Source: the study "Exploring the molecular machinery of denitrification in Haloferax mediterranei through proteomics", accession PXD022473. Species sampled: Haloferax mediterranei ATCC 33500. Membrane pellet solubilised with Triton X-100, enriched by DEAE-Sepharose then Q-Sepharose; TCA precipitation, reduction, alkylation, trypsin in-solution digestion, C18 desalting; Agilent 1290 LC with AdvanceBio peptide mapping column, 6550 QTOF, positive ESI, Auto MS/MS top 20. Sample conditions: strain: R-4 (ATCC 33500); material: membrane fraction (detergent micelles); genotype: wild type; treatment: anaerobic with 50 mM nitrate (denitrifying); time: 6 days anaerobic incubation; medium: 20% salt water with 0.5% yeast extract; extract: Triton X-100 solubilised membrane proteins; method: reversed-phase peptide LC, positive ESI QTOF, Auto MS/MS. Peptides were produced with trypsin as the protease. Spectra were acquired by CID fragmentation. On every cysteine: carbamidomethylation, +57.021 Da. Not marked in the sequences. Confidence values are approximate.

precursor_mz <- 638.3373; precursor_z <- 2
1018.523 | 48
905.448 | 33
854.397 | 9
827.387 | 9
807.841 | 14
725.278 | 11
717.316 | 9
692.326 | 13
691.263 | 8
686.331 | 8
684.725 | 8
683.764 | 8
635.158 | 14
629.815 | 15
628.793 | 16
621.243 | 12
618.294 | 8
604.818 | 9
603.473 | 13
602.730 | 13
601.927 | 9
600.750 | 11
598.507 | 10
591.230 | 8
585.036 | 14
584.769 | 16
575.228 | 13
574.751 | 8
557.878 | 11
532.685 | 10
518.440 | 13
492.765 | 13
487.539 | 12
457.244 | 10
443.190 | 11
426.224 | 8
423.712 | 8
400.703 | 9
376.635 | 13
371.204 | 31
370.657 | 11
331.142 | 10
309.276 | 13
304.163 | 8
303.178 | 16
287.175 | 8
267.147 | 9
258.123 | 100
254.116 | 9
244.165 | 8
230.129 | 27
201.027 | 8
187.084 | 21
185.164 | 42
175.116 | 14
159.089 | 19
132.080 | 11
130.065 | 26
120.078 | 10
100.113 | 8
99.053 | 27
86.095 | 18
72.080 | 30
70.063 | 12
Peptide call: AWLSSLWEQR
Probability: 0.90
Modified residues: none
Formula: C59H86N16O16
Mass error: +15.1 ppm
Matched intensity: 34%
Bonds covered: 5 of 9
Organism: Haloferax mediterranei
Neutral mass: 1274.660 Da
Order not fixed by the main ion series: A1-W2, S4-L6, W7-E8
Peak assignments:
258.123	b2
1018.523	y8
905.448	y7
371.204	b3
230.129	a2
159.089	immonium W
86.095	immonium L/I
303.178	y2
629.815	p-17^2
175.116	y1
400.703	y6-18^2
618.294	y4